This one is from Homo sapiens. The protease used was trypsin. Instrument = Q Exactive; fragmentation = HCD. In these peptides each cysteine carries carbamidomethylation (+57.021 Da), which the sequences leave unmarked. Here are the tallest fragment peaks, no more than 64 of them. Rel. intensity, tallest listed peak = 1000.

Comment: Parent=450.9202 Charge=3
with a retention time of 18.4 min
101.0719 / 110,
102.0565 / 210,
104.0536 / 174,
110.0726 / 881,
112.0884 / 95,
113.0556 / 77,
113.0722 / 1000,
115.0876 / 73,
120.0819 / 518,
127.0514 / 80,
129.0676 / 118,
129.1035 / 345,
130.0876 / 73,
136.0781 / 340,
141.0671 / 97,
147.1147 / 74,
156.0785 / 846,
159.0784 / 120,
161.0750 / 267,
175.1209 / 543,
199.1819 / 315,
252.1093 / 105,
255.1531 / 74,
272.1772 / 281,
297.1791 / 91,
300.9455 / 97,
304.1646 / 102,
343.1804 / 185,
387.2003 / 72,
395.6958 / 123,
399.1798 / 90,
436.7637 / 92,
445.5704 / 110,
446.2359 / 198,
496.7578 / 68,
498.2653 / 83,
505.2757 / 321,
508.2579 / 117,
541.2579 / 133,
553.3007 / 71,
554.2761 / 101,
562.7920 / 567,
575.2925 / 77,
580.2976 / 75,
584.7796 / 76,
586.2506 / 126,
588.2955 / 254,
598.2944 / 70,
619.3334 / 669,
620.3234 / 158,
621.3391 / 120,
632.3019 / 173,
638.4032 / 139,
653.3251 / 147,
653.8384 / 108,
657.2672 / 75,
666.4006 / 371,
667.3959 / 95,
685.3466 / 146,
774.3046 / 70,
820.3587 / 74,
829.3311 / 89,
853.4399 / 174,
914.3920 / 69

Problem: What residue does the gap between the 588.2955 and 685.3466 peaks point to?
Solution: The match is proline (P): gap 97.0511, residue mass 97.0528.

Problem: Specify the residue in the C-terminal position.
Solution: R, arginine.

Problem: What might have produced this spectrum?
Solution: LIDRPAPHFER, probability 99%

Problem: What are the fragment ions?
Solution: {"175.1209": "y1", "304.1646": "y2", "588.2955": "y4", "685.3466": "y5", "343.1804": "y5++", "853.4399": "y7", "505.2757": "y8++", "562.7920": "y9++", "619.3334": "y10++", "666.4006": "b6", "496.7578": "y8-NH3++", "554.2761": "y9-NH3++", "199.1819": "a2", "638.4032": "a6", "102.0565": "imm. E", "110.0726": "imm. H", "112.0884": "imm. R-NH3", "120.0819": "imm. F"}

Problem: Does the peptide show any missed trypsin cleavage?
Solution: None.

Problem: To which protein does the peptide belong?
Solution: Band 4.1-like protein 2 (EPB41L2, O43491), residues 531 to 541; number of other genes with the same peptide: 1.

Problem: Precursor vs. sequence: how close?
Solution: The calculated value is m/z 450.9141, and the resulting error is +13.6 ppm.